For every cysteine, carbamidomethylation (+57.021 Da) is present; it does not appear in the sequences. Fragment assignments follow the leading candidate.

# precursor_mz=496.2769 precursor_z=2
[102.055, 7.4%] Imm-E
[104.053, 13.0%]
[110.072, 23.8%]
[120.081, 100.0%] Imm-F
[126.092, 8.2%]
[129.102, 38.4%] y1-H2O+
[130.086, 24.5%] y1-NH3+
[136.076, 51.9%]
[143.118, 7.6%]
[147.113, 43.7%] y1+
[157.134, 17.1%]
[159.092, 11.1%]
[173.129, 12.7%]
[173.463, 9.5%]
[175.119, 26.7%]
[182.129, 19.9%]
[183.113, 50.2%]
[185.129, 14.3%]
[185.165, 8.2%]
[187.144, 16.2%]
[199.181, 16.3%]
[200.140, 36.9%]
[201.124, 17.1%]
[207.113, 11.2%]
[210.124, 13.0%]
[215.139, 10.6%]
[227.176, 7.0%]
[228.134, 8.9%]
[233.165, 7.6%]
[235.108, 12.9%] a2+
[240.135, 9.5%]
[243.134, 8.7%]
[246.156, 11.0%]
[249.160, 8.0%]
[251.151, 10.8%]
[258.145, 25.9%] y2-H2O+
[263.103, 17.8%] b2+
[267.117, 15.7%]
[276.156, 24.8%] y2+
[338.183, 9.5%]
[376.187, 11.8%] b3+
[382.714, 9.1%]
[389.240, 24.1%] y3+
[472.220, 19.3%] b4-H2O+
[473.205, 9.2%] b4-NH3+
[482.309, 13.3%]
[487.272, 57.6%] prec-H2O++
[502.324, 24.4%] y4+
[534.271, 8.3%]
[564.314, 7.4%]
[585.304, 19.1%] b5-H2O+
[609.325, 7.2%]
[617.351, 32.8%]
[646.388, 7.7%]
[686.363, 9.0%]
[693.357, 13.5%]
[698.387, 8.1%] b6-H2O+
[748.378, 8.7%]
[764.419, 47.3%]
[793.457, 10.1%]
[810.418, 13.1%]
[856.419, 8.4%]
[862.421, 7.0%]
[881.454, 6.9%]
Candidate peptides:
1. DFLNLLEK [0.90]
Modifications: none; Calculated monoisotopic mass: 990.5386 Da

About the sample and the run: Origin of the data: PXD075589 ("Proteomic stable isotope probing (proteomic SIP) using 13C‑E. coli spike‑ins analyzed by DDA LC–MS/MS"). Benchmarking of proteomic stable isotope probing: peptides from E. coli grown with defined 13C enrichment (2%, 5%, 50%) were spiked into mouse fecal microbiome peptides at 10:1 or 100:1 ratios, in triplicate. The aim was to assess detection and atom% quantification of labeled peptides in a complex community background. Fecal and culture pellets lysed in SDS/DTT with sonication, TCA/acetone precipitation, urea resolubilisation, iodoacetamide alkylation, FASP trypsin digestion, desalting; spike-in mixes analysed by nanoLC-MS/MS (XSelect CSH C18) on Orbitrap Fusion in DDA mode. The sample: organism: mouse gut microbiome with Escherichia coli spike-in; material: feces peptides spiked with E. coli peptides; treatment: 13C-labeled E. coli peptide spike-in; dose: 2 atom% 13C. Cleaved with trypsin. Instrument used: Orbitrap Fusion. Fragmentation used: HCD.